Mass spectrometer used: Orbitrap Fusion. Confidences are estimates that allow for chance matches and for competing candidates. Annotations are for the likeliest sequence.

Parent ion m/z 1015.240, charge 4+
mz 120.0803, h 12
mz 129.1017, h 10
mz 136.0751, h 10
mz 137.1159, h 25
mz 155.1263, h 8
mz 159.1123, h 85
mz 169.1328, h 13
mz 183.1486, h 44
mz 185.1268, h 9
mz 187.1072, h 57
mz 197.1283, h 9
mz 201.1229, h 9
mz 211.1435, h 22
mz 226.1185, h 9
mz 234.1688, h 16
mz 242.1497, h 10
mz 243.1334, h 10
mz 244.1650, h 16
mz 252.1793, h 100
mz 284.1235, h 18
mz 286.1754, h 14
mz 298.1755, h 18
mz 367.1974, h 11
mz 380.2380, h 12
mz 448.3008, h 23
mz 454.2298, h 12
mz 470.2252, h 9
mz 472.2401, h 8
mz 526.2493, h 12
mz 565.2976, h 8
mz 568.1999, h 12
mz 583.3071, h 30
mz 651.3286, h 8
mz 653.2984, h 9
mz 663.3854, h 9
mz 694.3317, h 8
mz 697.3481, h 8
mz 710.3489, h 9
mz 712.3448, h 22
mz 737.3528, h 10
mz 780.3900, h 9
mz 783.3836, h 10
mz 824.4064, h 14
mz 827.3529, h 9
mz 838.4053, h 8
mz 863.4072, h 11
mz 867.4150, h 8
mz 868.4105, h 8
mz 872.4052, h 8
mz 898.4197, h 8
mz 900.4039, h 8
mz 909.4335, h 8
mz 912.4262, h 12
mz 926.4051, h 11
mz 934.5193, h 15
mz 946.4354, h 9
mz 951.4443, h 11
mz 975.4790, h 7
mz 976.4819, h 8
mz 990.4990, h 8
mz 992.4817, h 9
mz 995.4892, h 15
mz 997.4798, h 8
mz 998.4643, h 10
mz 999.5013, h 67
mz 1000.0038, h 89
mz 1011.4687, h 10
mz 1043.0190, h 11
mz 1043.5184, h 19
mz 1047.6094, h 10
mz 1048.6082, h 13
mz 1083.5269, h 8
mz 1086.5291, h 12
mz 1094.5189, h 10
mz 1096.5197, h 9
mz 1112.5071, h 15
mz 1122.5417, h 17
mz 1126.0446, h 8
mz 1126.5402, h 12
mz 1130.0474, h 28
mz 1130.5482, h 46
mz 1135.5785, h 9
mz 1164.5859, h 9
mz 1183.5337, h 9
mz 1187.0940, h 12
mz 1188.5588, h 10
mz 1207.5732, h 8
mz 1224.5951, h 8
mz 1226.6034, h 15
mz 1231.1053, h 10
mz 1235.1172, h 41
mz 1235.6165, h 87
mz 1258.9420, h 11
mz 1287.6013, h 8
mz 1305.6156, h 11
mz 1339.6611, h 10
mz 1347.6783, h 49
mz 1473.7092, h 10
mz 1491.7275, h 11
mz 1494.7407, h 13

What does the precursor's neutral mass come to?
4056.931 Da, where the mass equals 4 times (m/z − 1.00728).

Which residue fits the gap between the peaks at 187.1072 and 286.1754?
That is a gap of 99.0682, so it matches valine (V) (residue mass 99.0684).

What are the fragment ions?
252.1793 y2; 1000.0038 y18 2+ 13C; 1235.6165 y23 2+ 13C; 159.1123 a2; 999.5013 y18 2+; 187.1072 b2; 1347.6783 y12; 1130.5482 y21 2+ 13C; 183.1486 int(PL-CO); 1235.1172 y23 2+; 583.3071 b6-H3PO4; 1130.0474 y21 2+; 137.1159 y1-H2O; 448.3008 y4; 211.1435 int(PL); 712.3448 b7-H3PO4; 1043.5184 y19 2+ 13C; 298.1755 int(PLS); 234.1688 y2-H2O; 1226.6034 y23-NH3 2+; 1112.5071 b11-H3PO4; 286.1754 b3; 1494.7407 y13; 169.1328 int(VP-CO); 1086.5291 y20 2+; 1126.5402 y32 3+; 380.2380 int(VK[Label:13C(6)15N(2)]GS); 568.1999 b5; 120.0803 Imm-F; 1305.6156 b13-H3PO4; 1043.0190 y19 2+; 367.1974 int(PPAT); 1491.7275 b15-H3PO4; 243.1334 int(LE); 783.3836 b8-H3PO4; 197.1283 int(VP); 663.3854 y6; 201.1229 int(LS); 470.2252 b5-H3PO4; 472.2401 int(PLSSS); 1083.5269 y31 3+; 651.3286 int(PPATHF); 155.1263 y1; 990.4990 y18-H2O 2+; 898.4197 b9-H3PO4

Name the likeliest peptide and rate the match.
SVVS[Phospho]DLEADDVK[Label:13C(6)15N(2)]GSVPLSSSPPATHFPDETEITNPVPK[Label:13C(6)15N(2)]
Assignment confidence: high, 95%
Next best: none

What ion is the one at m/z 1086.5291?
For m/z 1086.5291, the assignment is y20 2+: the last 20 residues (SSPPATHFPDETEITNPVPK), charge 2+.

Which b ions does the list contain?
b2, b3 and b5.